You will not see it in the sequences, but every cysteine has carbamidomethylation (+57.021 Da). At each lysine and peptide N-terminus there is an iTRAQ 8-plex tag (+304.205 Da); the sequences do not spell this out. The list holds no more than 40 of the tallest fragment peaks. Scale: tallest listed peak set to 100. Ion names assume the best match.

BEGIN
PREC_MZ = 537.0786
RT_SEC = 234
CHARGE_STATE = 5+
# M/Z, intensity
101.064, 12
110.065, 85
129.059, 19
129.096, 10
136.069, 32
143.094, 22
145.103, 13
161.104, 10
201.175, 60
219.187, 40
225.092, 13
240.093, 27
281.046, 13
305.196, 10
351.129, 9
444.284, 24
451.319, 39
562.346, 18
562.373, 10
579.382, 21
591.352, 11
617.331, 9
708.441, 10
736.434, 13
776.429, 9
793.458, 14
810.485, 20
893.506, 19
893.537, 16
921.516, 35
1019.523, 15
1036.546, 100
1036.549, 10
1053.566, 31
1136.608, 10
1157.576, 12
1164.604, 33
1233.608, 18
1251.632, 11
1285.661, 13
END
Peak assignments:
451.319	y1 +K
579.382	y2 +Q
736.434	b3 +RFQ
793.458	b4 +G
921.516	b5 +Q
1036.549	b6 +D
1164.604	b7 +Q
1251.632	b8 +S
562.346	y2-NH3
1157.576	y7-NH3
1285.661	y8-NH3
591.352	b2-NH3
776.429	b4-NH3
1019.523	b6-NH3
1233.608	b8-H2O
708.441	a3
1136.608	a7
Possible identities:
#1 RFQGQDQSQQQQDSHQK: 99%
Modifications: only the fixed ones | Formula: C97[13C]14H177N37[15N]2O38 | Calculated monoisotopic mass: 2680.3527 Da | Mass error: +1.5 ppm | Share of listed intensity explained: 33% | Backbone bonds with an ion: 8 of 16 | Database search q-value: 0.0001 | Measured neutral mass: 2680.357 Da | Order taken from the database: R1-Q3, Q9-H15

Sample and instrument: The sample material stems from Arachis hypogaea. Sample details: run type: fraction series; material: shell; extract: high-pH reversed-phase peptide fraction; itraq channels: mixed treatment conditions. Enzyme: trypsin. MS used: TripleTOF 5600.